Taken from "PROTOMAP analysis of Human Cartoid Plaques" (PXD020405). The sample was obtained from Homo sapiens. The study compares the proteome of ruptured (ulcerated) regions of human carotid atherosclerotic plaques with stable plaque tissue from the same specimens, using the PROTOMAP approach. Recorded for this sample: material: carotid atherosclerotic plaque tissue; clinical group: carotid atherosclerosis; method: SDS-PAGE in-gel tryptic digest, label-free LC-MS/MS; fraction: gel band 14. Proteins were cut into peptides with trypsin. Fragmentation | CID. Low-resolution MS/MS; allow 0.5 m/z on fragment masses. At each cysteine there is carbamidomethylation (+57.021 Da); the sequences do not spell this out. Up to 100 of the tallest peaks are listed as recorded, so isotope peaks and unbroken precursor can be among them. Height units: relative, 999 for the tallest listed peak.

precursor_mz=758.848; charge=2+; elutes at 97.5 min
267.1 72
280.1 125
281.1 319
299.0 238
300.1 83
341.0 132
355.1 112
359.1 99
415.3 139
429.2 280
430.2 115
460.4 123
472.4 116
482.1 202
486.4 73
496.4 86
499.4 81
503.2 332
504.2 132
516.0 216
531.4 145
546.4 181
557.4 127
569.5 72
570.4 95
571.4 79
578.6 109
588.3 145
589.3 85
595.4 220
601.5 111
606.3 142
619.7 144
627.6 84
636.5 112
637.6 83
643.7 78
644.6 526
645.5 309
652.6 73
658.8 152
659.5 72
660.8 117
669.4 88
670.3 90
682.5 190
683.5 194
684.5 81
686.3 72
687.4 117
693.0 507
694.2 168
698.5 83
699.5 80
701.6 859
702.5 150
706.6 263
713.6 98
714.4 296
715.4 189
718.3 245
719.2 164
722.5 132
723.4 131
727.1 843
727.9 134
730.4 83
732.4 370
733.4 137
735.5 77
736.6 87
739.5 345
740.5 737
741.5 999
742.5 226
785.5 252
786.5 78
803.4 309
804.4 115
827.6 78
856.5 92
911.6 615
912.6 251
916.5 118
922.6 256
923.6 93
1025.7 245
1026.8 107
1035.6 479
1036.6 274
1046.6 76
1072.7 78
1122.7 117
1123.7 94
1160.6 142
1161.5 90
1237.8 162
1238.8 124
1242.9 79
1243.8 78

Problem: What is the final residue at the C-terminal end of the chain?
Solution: It is asparagine (N).

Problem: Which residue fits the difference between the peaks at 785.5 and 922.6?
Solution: Difference 137.1, in line with histidine (H) (residue mass 137.1).

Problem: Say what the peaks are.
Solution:
y2 280.1
y4 482.1
y5 595.4
y6 732.4
y7 803.4
y8 916.5
y10 1160.6
y12++ 701.6
b4 472.4
b5 601.5
b6 714.4
b7 785.5
b8 922.6
b9 1035.6
b10 1122.7
b12++ 693.0
a6 686.3
y6 iso1 733.4
y7 iso1 804.4
b8 iso1 923.6
b9 iso1 1036.6
b10 iso1 1123.7
y10 iso1 1161.5

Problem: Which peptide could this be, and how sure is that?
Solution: {"DIKDEIAHISDM[Oxidation]N": "firm"}

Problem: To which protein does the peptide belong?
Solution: Inhibitor of nuclear factor kappa-B kinase-interacting protein (IKBIP, Q70UQ0), residues 338 to 350.